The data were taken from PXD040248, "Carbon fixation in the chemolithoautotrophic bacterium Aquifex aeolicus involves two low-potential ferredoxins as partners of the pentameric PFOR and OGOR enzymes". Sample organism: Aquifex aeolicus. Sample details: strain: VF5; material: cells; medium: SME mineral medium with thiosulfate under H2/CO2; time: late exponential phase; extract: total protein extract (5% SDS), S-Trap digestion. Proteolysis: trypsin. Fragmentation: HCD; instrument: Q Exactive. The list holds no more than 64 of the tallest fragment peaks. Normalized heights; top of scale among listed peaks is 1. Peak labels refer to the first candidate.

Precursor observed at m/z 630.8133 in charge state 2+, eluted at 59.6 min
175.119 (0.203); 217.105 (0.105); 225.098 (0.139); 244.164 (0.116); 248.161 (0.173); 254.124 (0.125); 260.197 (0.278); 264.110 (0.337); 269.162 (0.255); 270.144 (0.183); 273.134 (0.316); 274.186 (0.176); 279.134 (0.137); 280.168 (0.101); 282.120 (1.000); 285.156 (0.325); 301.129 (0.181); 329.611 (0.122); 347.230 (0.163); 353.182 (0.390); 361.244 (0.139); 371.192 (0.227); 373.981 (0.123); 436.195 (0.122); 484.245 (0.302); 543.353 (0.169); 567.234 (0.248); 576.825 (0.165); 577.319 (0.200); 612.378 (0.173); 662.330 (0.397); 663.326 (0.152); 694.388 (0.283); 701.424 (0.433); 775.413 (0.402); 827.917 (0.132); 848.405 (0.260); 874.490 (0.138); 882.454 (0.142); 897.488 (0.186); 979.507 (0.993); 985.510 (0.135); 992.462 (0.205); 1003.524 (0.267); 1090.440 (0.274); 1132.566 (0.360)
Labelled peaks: 254.12: a3 | 264.11: b3-H2O | 269.16: y2 | 282.12: b3 | 436.20: b5 | 484.25: y5 | 567.23: b6 | 694.39: y7 | 882.45: y9 | 979.51: y10 | 992.46: b11
Proposed peptide: SGHPGMPLGASHI
Posterior probability: 99%
Mods: none | Molecular formula: C54H85N17O16S | Monoisotopic mass: 1259.6081 Da | Mass error: +3.1 ppm | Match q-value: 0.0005 | Protein match: Transketolase (tkt, O67642) | Location: 54-66 | Species: Aquifex aeolicus | Precursor neutral mass: 1259.612 Da | Order not shown by the fragments: S1-H3, P7-L8, G9-S11, H12-I13